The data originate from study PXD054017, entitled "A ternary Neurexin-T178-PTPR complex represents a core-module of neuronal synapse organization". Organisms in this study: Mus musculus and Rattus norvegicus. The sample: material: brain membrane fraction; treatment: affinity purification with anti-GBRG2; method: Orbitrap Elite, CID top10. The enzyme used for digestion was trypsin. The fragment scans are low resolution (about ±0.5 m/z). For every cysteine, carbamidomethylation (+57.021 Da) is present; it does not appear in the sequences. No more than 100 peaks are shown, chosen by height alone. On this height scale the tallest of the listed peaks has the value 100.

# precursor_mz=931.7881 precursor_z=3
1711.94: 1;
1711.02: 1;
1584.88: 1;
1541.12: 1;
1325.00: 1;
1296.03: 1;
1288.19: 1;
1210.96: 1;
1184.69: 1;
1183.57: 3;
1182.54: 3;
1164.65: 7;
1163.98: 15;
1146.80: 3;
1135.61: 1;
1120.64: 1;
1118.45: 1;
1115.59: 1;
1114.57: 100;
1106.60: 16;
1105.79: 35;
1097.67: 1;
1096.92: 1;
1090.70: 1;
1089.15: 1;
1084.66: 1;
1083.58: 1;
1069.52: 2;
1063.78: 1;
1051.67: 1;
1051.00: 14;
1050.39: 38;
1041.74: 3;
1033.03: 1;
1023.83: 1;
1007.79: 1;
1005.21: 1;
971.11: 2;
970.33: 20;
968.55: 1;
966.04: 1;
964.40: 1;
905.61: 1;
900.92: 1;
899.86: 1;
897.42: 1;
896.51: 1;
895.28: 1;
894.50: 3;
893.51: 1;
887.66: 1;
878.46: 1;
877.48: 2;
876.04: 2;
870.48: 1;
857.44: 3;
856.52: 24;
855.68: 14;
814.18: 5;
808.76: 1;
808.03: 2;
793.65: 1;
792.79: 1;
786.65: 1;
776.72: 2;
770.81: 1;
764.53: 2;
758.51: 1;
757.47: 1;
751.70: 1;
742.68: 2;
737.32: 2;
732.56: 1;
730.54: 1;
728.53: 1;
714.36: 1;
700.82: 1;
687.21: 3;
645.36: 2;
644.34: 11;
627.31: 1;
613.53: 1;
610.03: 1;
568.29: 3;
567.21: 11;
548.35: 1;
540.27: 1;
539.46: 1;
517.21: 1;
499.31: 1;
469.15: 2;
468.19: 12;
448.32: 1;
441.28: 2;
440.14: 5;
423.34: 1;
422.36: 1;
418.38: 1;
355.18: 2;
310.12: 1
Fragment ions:
  355.18 b3
  468.19 b4
  469.15 b4 isotope
  567.21 b5
  568.29 b5 isotope
  644.34 y5
  645.36 y5 isotope
  687.21 y11^2+
  855.68 y14^2+ or b7
  894.50 y7
  970.33 y16^2+
  1050.39 y17^2+
  1163.98 y19^2+
Leading candidate: (-17.03)-QGWLVQCLDPLQFMSLHIPEENR [0.99]
PTMs: cyclisation to pyroglutamate on the N-terminus; Calculated mass: 2792.3414 Da; Mass error: +0.4 ppm; Share of listed intensity explained: 31%; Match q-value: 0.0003; Neutral mass: 2792.342 Da